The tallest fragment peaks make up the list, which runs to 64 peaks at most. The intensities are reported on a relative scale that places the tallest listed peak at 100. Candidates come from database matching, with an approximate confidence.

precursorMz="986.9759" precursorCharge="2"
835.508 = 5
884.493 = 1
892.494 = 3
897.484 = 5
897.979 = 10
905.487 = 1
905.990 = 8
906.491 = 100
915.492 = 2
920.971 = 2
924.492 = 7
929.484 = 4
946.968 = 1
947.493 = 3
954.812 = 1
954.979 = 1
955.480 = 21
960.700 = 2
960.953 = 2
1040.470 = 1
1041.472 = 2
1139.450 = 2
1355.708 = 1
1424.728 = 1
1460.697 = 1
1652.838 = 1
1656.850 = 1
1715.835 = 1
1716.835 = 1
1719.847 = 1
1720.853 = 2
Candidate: (tmtpro)-M(ox)S(ph)EQFDRNNK(tmtpro) 60%
Labelled peaks: 835.508 = y4; 954.979 = parent-CH4SO^2; 1040.470 = b6-H3PO4

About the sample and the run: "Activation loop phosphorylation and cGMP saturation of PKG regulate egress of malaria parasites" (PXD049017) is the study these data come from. organism=Plasmodium falciparum 3D7. Experimental condition: strain: 3D7; material: schizonts; treatment: compound 2 for 2 h then washout for 15 min; extract: phosphopeptides (SMOAC TiO2 and Fe-NTA), high pH reversed-phase fraction; tmt mix: PKG-GFP control, pkg T695A and pkg T695E lines (rapamycin treated), 3 biological x 2 technical replicates; fraction: 4. The digesting enzyme was trypsin. Fragmentation: CID; instrument: Orbitrap Eclipse.